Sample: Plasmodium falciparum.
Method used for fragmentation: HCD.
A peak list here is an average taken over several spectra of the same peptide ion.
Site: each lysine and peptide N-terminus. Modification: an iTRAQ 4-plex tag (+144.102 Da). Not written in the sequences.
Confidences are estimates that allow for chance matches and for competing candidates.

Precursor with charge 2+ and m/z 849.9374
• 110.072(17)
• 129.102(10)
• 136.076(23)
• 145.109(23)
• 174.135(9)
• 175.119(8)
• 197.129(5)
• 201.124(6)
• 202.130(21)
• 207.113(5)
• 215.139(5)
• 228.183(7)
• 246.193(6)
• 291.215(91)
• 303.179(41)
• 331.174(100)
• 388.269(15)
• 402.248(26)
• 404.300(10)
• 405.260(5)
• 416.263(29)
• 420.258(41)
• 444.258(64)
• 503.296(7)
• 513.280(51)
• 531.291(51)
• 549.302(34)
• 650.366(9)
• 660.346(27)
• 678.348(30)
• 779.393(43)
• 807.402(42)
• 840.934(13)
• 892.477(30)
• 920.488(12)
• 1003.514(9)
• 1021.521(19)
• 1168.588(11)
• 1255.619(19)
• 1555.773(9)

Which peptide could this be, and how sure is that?
GEISFELTEEEK
Est. probability: 0.99

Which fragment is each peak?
{"whole tag": 145.109, "a1": 174.135, "int(LT-H2O)": 197.129, "int(IS)": 201.124, "b1": 202.130, "int(LT)": 215.139, "y1": 291.215, "a2": 303.179, "b2": 331.174, "y2-H2O": 402.248, "a3": 416.263, "y2": 420.258, "b3": 444.258, "a4": 503.296, "b4-H2O": 513.280, "b4": 531.291, "y3": 549.302, "b5-H2O": 660.346, "y5": 779.393, "b6": 807.402, "p-H2O++": 840.934, "y6": 892.477, "b7": 920.488, "b8-H2O": 1003.514, "y8": 1168.588, "y9": 1255.619}

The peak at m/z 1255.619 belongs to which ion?
The ion at m/z 1255.619 is y9, corresponding to the last 9 residues (SFELTEEEK), charge 1+.

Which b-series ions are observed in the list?
b1, b2, b3, b4, b6 and b7.

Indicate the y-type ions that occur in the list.
y1, y2, y3, y5, y6, y8 and y9.